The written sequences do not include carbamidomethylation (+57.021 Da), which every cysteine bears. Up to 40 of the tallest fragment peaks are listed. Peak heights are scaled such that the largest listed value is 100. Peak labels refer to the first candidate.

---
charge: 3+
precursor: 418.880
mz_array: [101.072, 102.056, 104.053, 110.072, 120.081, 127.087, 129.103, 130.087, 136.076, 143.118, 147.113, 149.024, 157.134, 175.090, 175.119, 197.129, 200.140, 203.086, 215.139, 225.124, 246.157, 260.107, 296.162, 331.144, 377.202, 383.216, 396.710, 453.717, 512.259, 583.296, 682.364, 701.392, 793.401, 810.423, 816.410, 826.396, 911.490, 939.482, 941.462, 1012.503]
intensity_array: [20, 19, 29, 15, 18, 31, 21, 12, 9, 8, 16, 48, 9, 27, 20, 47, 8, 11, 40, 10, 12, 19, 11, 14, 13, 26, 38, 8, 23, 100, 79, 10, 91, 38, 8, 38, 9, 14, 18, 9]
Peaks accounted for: 175.12 -> y1, 246.16 -> y2, 383.22 -> y3, 512.26 -> y4, 583.30 -> y5, 682.36 -> y6, 810.42 -> y7, 941.46 -> y8, 1012.50 -> y9, 793.40 -> y7-NH3, 396.71 -> y7-H2O 2+, 225.12 -> b2-H2O, 296.16 -> b3-H2O, 102.06 -> a1, 215.14 -> a2, 175.09 -> int AM-CO, 203.09 -> int AM, 260.11 -> int MQ, 331.14 -> int AMQ, 101.07 -> immonium Q, 104.05 -> immonium M, 110.07 -> immonium H
Candidates: {"ELAMQVAEHAR": "99%"}
Modifications: none; Calculated monoisotopic mass: 1253.6187 Da; Protein's organism: Enterobacter cloacae

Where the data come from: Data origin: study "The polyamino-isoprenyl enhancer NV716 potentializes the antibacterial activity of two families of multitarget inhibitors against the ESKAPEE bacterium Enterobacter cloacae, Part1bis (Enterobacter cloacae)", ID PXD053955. Taxonomy: Enterobacter cloacae. Experimental condition: strain: ATCC 23355; material: cell lysate; extract: streptavidin enrichment of click-labelled proteins. Digestion enzyme: trypsin. The instrument was Q Exactive Plus. Fragment m/z values are singly charged equivalents where a charge could be assigned, and as recorded otherwise.